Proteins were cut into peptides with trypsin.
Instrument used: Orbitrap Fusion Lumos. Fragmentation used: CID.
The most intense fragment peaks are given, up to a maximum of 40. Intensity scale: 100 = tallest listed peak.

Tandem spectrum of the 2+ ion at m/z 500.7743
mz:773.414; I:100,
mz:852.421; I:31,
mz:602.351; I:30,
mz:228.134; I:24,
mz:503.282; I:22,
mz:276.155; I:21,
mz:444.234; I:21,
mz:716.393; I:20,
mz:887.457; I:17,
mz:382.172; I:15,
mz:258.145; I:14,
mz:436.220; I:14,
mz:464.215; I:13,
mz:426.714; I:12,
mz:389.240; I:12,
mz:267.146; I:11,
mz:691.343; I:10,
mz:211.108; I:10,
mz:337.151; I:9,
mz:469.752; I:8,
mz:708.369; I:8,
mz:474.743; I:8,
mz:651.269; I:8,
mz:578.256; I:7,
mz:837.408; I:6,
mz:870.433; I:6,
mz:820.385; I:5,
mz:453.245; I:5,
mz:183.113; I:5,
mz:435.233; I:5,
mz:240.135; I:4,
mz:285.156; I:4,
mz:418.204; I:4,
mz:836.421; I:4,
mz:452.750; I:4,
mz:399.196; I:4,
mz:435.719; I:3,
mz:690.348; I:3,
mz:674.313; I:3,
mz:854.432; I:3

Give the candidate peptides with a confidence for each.
LNGNVNIEK
P(correct): 0.99
Runners-up: none

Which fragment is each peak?
211.108 b2-NH3; 228.134 b2; 258.145 y2-H2O; 267.146 b3-H2O; 276.155 y2; 285.156 b3; 382.172 b4-NH3; 389.240 y3; 399.196 b4; 435.719 y8-NH3++; 444.234 y8++; 503.282 y4; 602.351 y5; 708.369 b7-NH3; 716.393 y6; 773.414 y7; 836.421 b8-H2O; 837.408 b8-NH3; 854.432 b8; 870.433 y8-NH3; 887.457 y8

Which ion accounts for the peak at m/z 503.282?
The signal at m/z 503.282 corresponds to y4, namely the last 4 residues (NIEK), charge 1+.

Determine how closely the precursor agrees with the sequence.
The error is -0.9 ppm, given a calculated m/z of 500.7747.

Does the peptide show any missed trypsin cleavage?
No missed sites.